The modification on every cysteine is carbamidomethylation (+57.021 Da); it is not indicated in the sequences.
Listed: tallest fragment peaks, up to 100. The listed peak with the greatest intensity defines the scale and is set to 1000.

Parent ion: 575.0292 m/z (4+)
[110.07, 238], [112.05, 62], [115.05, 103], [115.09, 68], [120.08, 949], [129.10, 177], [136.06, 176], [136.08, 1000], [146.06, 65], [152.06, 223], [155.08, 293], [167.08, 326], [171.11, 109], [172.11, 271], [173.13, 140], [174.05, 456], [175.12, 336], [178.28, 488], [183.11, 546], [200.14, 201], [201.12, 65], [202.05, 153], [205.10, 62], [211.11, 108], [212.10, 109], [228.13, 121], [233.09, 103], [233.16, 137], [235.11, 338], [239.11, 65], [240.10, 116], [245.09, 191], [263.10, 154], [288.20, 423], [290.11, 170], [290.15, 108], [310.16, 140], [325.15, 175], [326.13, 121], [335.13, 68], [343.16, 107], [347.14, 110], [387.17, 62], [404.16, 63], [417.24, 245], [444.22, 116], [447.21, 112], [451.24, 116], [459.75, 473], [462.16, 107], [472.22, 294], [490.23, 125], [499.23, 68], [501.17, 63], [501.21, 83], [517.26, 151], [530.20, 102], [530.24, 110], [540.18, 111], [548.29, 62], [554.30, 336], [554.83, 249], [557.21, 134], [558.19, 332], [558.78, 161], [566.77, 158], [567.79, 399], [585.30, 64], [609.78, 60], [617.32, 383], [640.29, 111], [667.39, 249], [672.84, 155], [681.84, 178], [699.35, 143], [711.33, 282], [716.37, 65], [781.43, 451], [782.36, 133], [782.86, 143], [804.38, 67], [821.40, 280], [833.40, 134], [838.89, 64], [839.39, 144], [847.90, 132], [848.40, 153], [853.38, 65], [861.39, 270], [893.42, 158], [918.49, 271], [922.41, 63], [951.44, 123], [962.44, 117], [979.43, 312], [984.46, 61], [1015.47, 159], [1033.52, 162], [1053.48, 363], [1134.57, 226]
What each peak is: 110.07 imm H, 120.08 imm F, 173.13 int. VT-CO, 175.12 y1, 183.11 int. VT-H2O, 200.14 a2, 201.12 int. VT, 211.11 b2-NH3, 228.13 b2, 235.11 int. DF-CO, 263.10 int. DF, 288.20 y2, 325.15 b3-H2O, 326.13 b3-NH3, 343.16 b3, 417.24 y3, 451.24 y7-NH3++, 459.75 y7++, 462.16 int. NW[+31.9898]E, 472.22 b4-H2O, 490.23 b4, 517.26 y8++, 554.30 y4, 558.78 y9-H2O++, 567.79 y9++, 585.30 b5-H2O, 617.32 y10++, 667.39 y5, 672.84 y11-H2O++, 681.84 y11++, 699.35 b6-H2O, 781.43 y6, 782.36 y12-NH3++, 782.86 y12-NH3++ M+1, 838.89 y13-H2O++, 839.39 y13-NH3++, 847.90 y13++, 848.40 y13++ M+1, 918.49 y7, 1033.52 y8, 1053.48 b17-NH3++, 1134.57 y9
Peptide: QVDFLNW[+31.9898]EVTDHNLHELR
Match confidence: probable, 90%
Competing matches: nothing close
Mods: dioxidation on W7
Monoisotopic mass: 2296.0873 Da
Explained intensity: 51%
Bond coverage: 15 of 17
Protein: U3 small nucleolar ribonucleoprotein protein IMP3 (Imp3, Q921Y2)
Organism: Mus musculus
Order taken from the database: Q1-V2, N6-W7

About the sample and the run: This sample is of Mus musculus origin. enzyme=trypsin. Recorded with HCD fragmentation (instrument: LTQ Orbitrap).